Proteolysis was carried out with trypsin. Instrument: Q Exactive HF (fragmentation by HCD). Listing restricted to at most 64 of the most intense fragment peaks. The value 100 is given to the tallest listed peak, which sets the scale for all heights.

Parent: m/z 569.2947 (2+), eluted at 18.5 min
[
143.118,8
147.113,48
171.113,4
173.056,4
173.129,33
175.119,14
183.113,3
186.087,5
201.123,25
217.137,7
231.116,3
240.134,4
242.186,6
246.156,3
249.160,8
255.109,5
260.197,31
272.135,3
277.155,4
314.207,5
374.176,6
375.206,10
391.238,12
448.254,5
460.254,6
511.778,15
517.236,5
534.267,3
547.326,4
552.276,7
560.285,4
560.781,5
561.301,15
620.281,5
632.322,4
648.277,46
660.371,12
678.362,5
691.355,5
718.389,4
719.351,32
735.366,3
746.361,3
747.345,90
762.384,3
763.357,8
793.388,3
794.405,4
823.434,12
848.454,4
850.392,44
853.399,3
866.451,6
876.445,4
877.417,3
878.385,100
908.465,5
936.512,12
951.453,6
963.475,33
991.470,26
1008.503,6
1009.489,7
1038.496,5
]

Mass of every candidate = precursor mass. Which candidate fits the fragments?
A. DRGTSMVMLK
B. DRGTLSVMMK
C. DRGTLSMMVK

The answer is A, DRGTSMVMLK. The b and y ion matches total 12 for A, 5 for B and 5 for C.

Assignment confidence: confident, 99%
Peak labels:
* 147.11 = y1
* 231.12 = int(MV)
* 242.19 = y2-H2O
* 255.11 = b2-NH3
* 260.20 = y2
* 272.14 = b2
* 374.18 = b7++
* 391.24 = y3
* 511.78 = y9++
* 517.24 = b5
* 560.29 = prec-H2O++
* 560.78 = prec-NH3++
* 620.28 = a6
* 648.28 = b6
* 691.36 = y6-NH3
* 719.35 = a7
* 747.35 = b7
* 850.39 = a8
* 866.45 = y8
* 878.39 = b8
* 963.48 = a9
* 991.47 = b9